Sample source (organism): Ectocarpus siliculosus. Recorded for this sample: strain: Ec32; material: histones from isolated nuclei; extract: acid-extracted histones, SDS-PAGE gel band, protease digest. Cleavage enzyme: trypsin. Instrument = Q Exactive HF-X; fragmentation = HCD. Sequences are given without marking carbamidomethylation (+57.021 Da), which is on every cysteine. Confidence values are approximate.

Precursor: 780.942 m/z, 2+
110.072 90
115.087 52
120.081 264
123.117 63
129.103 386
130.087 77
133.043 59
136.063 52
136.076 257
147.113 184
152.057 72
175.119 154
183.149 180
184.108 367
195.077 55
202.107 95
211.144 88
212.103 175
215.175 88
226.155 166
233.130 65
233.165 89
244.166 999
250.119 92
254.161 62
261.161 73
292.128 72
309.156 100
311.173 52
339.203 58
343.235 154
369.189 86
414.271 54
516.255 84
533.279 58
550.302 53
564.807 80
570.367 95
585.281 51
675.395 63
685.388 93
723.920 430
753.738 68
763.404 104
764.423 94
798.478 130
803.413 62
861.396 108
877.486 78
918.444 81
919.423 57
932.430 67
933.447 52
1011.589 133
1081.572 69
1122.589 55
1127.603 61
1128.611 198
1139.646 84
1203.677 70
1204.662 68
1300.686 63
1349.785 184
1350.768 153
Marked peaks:
ion	m/z
y1-H2O	129.103
y1-NH3	130.087
y1	147.113
internal PI-CO	183.149
a2	184.108
b2-NH3	195.077
internal PI	211.144
b2	212.103
y2-H2O	226.155
y2	244.166
b3-NH3	292.128
b3	309.156
internal PIQ	339.203
y3	343.235
b5-NH3	533.279
b5	550.302
y6	570.367
y13++	675.395
y7	685.388
y14++	723.920
b7	763.404
y8	798.478
y10	1011.589
y11	1139.646
b13-NH3	1300.686
y13	1349.785
Possible sequences:
- NPPIQNVIDAGVVPK - very strong
Elemental formula: C70H117N19O21
Monoisotopic mass: 1559.8671 Da
Bond coverage: 11 of 14
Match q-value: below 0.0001
Organism: Ectocarpus siliculosus
Measured neutral mass: 1559.869 Da
Order not shown by the fragments: N6-V7, A10-V12